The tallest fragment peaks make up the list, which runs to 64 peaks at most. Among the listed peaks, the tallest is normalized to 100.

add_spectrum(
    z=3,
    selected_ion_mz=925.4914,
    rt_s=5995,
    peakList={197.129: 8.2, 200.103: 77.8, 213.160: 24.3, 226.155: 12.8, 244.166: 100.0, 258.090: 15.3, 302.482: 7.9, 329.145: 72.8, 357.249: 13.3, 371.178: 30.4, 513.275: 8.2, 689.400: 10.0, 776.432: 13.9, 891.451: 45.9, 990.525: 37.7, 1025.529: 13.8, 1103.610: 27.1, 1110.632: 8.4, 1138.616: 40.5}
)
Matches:
- AQEIALENRLPC[Carbamidomethyl]LYLVDSGGAFLPK [99%]
PTMs: carbamidomethylation on C12
Calculated mass: 2773.4473 Da
Mass error: +1.8 ppm
Matched intensity: 97%
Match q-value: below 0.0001
Neutral mass: 2773.452 Da
Order taken from the database: A1-Q2, I4-A5, L6-R9, P11-Y14, G19-F22, P24-K25
Assignments:
200.103: b2
213.160: LV internal
226.155: y2-H2O
244.166: y2
258.090: PC[Carbamidomethyl] internal
329.145: b3
357.249: y3
371.178: LPC[Carbamidomethyl] internal
513.275: b5
689.400: y7
776.432: y8
891.451: y9
990.525: y10
1025.529: b9
1103.610: y11
1110.632: a10
1138.616: b10

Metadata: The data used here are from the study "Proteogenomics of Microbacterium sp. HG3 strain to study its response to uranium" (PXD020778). The sample was taken from Microbacterium sp. Proteins were separated by SDS-PAGE, gel bands were excised and digested with trypsin, and peptides were analysed by nanoLC-MS/MS with a 180-min gradient on a Q Exactive HF. Experimental condition: strain: HG3. Protein digestion was performed with trypsin. The data come from Q Exactive HF.